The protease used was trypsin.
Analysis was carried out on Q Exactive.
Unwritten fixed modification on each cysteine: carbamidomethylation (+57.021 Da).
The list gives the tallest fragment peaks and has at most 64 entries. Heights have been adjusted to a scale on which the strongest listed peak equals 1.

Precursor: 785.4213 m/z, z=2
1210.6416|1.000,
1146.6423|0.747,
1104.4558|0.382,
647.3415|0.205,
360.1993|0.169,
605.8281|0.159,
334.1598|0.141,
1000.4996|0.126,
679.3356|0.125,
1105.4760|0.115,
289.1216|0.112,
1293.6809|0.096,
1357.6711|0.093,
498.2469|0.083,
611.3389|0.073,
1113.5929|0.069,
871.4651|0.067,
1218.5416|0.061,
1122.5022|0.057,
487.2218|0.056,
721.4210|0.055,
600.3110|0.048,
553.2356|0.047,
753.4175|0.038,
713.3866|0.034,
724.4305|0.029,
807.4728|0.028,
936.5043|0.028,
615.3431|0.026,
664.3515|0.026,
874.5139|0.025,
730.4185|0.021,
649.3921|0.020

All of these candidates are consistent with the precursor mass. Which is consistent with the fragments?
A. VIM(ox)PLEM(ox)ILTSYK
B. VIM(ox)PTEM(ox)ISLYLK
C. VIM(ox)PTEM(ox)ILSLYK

A (VIM(ox)PLEM(ox)ILTSYK). b and y ion matches: 11 for A, 6 for B and 6 for C.

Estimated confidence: 99%
Explained peaks: 360.1993 [b3]; 487.2218 [internal M(ox)PLE]; 498.2469 [y4]; 600.3110 [internal PLEM(ox)I]; 605.8281 [y10++]; 611.3389 [y5]; 647.3415 [y11-CH4SO++]; 679.3356 [y11++]; 724.4305 [y6]; 753.4175 [p-CH4SO++]; 871.4651 [y7]; 936.5043 [y8-CH4SO]; 1000.4996 [y8]; 1113.5929 [y9]; 1146.6423 [y10-CH4SO]; 1210.6416 [y10]; 1293.6809 [y11-CH4SO]; 1357.6711 [y11]